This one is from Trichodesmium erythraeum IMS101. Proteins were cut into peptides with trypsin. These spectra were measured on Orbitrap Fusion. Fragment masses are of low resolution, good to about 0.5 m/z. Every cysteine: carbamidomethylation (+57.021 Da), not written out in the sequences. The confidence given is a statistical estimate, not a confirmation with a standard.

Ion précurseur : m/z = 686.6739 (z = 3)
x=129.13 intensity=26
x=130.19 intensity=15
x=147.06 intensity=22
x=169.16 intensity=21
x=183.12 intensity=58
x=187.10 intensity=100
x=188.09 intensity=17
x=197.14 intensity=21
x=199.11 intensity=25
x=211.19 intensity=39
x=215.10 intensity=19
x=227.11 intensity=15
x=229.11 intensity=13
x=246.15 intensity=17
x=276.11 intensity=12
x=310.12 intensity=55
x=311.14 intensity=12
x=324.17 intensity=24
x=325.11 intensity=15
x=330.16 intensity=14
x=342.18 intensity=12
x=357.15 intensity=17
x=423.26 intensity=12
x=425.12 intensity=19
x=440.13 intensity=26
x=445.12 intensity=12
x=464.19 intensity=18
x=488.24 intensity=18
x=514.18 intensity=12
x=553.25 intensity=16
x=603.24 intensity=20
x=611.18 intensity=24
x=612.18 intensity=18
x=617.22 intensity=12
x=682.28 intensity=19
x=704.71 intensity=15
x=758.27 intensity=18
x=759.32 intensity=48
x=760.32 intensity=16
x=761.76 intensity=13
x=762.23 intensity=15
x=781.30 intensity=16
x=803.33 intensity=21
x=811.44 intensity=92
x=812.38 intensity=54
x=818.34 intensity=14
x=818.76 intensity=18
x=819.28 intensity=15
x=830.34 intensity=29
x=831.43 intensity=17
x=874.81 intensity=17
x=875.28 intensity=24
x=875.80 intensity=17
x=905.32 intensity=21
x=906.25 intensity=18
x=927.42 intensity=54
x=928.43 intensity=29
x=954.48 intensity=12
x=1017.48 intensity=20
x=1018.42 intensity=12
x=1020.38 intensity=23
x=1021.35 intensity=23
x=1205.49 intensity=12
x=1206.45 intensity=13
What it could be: {"VPILLDSN(+0.98)GKDFFGEDYK": "90%"}
Elemental formula: C95H140N20O31; Monoisotopic mass: 2056.9993 Da; Intensity explained: 21%; Bond coverage: 10 of 17; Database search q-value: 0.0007; Species: Trichodesmium erythraeum
Annotated peaks:
x=129.13 intensity=26 label=unassigned
x=130.19 intensity=15 label=unassigned
x=147.06 intensity=22 label=y1+
x=169.16 intensity=21 label=a2+
x=183.12 intensity=58 label=unassigned
x=187.10 intensity=100 label=unassigned
x=188.09 intensity=17 label=unassigned
x=197.14 intensity=21 label=b2+
x=199.11 intensity=25 label=unassigned
x=211.19 intensity=39 label=unassigned
x=215.10 intensity=19 label=unassigned
x=227.11 intensity=15 label=unassigned
x=229.11 intensity=13 label=unassigned
x=246.15 intensity=17 label=unassigned
x=276.11 intensity=12 label=unassigned
x=310.12 intensity=55 label=y2+ or b3+
x=311.14 intensity=12 label=unassigned
x=324.17 intensity=24 label=unassigned
x=325.11 intensity=15 label=unassigned
x=330.16 intensity=14 label=unassigned
x=342.18 intensity=12 label=unassigned
x=357.15 intensity=17 label=unassigned
x=423.26 intensity=12 label=b4+
x=425.12 intensity=19 label=y3+
x=440.13 intensity=26 label=unassigned
x=445.12 intensity=12 label=unassigned
x=464.19 intensity=18 label=unassigned
x=488.24 intensity=18 label=unassigned
x=514.18 intensity=12 label=unassigned
x=553.25 intensity=16 label=unassigned
x=603.24 intensity=20 label=y10++
x=611.18 intensity=24 label=y5+
x=612.18 intensity=18 label=unassigned
x=617.22 intensity=12 label=unassigned
x=682.28 intensity=19 label=unassigned
x=704.71 intensity=15 label=unassigned
x=758.27 intensity=18 label=y6+
x=759.32 intensity=48 label=unassigned
x=760.32 intensity=16 label=unassigned
x=761.76 intensity=13 label=unassigned
x=762.23 intensity=15 label=y13++
x=781.30 intensity=16 label=unassigned
x=803.33 intensity=21 label=unassigned
x=811.44 intensity=92 label=unassigned
x=812.38 intensity=54 label=unassigned
x=818.34 intensity=14 label=y14++
x=818.76 intensity=18 label=unassigned
x=819.28 intensity=15 label=unassigned
x=830.34 intensity=29 label=unassigned
x=831.43 intensity=17 label=unassigned
x=874.81 intensity=17 label=y15++ or b16++
x=875.28 intensity=24 label=unassigned
x=875.80 intensity=17 label=unassigned
x=905.32 intensity=21 label=y7+
x=906.25 intensity=18 label=unassigned
x=927.42 intensity=54 label=unassigned
x=928.43 intensity=29 label=unassigned
x=954.48 intensity=12 label=unassigned
x=1017.48 intensity=20 label=unassigned
x=1018.42 intensity=12 label=unassigned
x=1020.38 intensity=23 label=y8+
x=1021.35 intensity=23 label=unassigned
x=1205.49 intensity=12 label=y10+
x=1206.45 intensity=13 label=unassigned